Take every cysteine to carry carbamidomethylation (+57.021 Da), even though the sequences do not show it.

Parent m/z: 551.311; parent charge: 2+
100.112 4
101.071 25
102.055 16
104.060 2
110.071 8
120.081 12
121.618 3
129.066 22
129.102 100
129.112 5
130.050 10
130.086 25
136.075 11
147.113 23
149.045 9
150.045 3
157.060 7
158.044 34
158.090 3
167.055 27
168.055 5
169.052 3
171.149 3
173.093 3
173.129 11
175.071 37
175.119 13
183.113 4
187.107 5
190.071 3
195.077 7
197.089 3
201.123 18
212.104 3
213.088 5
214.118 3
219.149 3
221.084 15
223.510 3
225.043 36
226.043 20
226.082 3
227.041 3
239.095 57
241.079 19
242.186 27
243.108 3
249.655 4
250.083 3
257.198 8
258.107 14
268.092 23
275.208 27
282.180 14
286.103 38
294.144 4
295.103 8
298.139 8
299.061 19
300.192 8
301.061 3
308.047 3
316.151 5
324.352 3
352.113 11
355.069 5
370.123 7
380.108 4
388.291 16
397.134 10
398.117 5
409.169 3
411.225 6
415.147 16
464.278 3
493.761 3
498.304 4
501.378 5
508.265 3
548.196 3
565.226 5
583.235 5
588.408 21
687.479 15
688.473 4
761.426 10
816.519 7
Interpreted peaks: {"101.071": "Q immonium", "102.055": "E immonium", "129.102": "y1-H2O", "130.050": "a1", "130.086": "y1-NH3", "147.113": "y1", "158.044": "b1", "257.198": "y2-H2O", "258.107": "a2", "268.092": "b2-H2O", "275.208": "y2", "282.180": "VSI-H2O internal", "286.103": "b2", "298.139": "EVS-H2O internal", "300.192": "VSI internal", "316.151": "EVS internal", "388.291": "y3", "397.134": "b3-H2O", "398.117": "b3-NH3", "415.147": "b3", "464.278": "y8-NH3^2", "501.378": "y4", "583.235": "b5-H2O", "588.408": "y5", "687.479": "y6", "816.519": "y7"}
Best candidate: (+27.99)-EQEVSILKK
Assignment confidence: fairly confident, 85%
Mods: formylation on the N-terminus
Molecular formula: C48H84N12O17
Monoisotopic mass: 1100.6077 Da
Share of listed intensity explained: 47%
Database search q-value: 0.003
Source protein: Myosin-9 (Myh9, Q8VDD5)
Position in protein: 1166-1174
Neutral mass: 1100.607 Da

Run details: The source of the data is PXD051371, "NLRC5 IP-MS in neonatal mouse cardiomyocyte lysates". The sample was sourced from Mus musculus. Neonatal mouse cardiomyocyte lysates were immunoprecipitated with an anti-NLRC5 antibody or control IgG to identify NLRC5-interacting proteins. Runs appear to come from two cell conditions, likely a negative control and NLRC5 overexpression. Cleaved with trypsin. Spectra from Q Exactive HF, fragmentation method HCD.